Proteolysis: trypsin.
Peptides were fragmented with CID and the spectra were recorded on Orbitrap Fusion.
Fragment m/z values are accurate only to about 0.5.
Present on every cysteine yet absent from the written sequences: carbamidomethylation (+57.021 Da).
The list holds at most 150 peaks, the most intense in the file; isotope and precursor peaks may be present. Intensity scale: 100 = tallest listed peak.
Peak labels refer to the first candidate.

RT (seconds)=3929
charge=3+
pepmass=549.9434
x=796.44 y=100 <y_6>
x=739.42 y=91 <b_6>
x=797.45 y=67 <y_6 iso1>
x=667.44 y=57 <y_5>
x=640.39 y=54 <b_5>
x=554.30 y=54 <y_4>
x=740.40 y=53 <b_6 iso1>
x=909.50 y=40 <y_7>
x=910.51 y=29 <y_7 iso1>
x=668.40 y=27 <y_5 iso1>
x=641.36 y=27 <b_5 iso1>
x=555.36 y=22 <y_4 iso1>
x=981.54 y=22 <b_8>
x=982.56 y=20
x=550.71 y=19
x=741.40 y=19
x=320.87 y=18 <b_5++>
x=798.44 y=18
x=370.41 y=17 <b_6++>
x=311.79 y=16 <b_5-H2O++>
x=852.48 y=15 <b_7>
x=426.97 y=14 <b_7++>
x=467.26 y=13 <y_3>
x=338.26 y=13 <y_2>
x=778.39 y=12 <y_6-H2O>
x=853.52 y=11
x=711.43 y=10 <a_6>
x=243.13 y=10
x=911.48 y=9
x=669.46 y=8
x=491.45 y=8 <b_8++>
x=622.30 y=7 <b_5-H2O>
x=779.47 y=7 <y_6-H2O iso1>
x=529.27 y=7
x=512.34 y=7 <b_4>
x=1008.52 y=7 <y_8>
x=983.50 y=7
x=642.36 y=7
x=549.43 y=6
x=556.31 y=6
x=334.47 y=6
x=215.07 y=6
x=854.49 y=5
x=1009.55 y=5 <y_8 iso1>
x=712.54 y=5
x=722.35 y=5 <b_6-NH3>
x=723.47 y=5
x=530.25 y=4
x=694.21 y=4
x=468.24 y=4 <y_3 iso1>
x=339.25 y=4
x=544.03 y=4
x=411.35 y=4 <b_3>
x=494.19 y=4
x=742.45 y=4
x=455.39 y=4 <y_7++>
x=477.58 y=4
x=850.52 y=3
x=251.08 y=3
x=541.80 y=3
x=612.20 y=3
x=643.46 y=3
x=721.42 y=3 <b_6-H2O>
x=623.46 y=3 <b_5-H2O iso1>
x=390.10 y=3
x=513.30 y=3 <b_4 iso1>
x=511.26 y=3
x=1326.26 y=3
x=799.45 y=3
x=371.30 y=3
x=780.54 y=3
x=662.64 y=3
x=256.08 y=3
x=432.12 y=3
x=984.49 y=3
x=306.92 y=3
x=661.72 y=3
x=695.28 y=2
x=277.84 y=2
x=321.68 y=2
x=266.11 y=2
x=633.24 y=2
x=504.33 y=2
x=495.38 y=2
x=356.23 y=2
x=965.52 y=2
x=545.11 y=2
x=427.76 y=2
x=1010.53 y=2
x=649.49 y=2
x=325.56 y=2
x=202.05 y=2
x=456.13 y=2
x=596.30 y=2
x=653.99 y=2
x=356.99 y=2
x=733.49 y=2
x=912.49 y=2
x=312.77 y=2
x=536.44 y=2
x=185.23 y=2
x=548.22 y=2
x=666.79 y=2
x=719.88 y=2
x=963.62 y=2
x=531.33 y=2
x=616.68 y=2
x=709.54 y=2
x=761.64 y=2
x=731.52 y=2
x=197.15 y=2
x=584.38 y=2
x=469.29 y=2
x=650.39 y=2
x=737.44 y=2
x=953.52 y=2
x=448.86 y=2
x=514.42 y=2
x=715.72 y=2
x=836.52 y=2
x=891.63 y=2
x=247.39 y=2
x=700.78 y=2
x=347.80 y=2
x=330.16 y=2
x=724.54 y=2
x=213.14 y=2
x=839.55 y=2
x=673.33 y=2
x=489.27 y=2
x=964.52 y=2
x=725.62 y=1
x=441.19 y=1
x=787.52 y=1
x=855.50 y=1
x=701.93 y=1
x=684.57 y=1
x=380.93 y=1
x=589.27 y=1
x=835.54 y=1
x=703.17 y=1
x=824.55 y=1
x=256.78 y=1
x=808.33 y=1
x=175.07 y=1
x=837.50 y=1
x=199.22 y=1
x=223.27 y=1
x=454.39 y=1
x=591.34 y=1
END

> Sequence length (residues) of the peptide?
Its length is 13 residues.

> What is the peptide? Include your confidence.
HLCTQVIEISEYR, 0.99

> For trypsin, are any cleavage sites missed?
It has none.

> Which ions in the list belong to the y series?
y2, y3, y4, y5, y6, y7 and y8.

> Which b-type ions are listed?
b3, b4, b5, b6, b7 and b8.

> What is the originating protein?
Nucleolar protein 58 (NOP58, Q9Y2X3), residues 256 to 268.